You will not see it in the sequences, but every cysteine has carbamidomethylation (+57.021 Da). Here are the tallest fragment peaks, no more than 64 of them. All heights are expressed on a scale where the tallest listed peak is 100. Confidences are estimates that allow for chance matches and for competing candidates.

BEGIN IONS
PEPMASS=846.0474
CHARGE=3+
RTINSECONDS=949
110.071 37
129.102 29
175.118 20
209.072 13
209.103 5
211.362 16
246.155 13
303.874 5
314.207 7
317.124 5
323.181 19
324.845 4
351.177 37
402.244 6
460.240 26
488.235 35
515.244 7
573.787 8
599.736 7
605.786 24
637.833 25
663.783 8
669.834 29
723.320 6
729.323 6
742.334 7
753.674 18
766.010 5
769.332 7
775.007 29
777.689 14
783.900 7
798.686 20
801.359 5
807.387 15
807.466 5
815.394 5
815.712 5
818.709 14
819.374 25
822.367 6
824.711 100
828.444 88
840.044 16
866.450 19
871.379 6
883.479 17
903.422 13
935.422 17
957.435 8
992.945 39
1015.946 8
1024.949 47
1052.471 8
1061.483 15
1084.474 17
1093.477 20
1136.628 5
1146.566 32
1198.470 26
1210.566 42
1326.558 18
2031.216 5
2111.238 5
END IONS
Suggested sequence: no peptide assigned

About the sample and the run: Species of origin: Homo sapiens. The sample: material: right atrium biopsy; clinical group: mitral valve regurgitation; fraction: 3. The peptides come from proteins digested with trypsin. Instrument used: Q Exactive. Fragmentation used: HCD.